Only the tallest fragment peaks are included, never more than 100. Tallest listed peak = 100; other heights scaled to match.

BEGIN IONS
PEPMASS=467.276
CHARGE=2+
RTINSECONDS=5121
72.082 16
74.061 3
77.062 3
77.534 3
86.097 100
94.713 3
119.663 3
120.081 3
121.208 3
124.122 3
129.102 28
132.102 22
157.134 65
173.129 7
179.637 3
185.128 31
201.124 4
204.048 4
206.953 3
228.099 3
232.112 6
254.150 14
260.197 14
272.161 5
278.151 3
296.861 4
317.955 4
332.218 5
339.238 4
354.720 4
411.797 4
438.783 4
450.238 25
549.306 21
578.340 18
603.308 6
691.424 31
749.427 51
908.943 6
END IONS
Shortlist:
1. ALSLVSCKL: very high
Mods: none
Theoretical neutral mass: 932.5365 Da
Intensity explained: 70%
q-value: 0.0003
Taxon: Homo sapiens
Precursor neutral mass: 932.537 Da
Peaks accounted for:
132.10	y1
260.20	y2
450.24	y4
549.31	y5
749.43	y7
185.13	b2
272.16	b3
254.15	b3-H2O
157.13	a2
173.13	LS-CO internal
201.12	LS internal
232.11	CK internal
72.08	immonium V
86.10	immonium L/I

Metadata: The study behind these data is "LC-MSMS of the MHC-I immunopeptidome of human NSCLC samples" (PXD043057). Derived from Homo sapiens. Peptides analyzed as is, no protease digest. Recorded on orbitrap.